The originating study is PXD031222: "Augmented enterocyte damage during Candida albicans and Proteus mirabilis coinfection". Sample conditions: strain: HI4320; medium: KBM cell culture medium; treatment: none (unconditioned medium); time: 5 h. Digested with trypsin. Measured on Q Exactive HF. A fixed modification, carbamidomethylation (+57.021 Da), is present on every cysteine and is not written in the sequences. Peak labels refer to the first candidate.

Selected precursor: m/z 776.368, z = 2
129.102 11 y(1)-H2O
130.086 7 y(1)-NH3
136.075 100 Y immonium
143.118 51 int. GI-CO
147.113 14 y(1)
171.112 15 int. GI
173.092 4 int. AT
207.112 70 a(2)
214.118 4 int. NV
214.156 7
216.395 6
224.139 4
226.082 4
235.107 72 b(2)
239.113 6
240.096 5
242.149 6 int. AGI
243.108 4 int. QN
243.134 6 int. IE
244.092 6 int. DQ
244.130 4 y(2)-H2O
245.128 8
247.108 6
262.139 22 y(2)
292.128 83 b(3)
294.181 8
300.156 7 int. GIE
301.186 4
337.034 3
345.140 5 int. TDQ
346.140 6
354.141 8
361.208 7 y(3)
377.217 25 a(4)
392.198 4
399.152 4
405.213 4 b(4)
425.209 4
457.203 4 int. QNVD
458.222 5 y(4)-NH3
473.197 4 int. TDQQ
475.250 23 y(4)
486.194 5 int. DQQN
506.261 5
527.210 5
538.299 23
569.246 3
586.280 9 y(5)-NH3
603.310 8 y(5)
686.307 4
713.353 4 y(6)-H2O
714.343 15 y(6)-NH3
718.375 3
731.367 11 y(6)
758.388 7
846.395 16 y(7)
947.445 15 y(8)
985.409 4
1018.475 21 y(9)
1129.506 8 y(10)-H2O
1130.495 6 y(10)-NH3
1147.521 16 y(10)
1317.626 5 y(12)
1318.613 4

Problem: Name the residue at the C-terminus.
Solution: K, lysine.

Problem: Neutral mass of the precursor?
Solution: 1550.721 Da, obtained as 2 × (m/z − 1.00728).

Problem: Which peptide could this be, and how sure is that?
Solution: YAGIEATDQQNVDK
Confidence: very high, 99%
Next best: none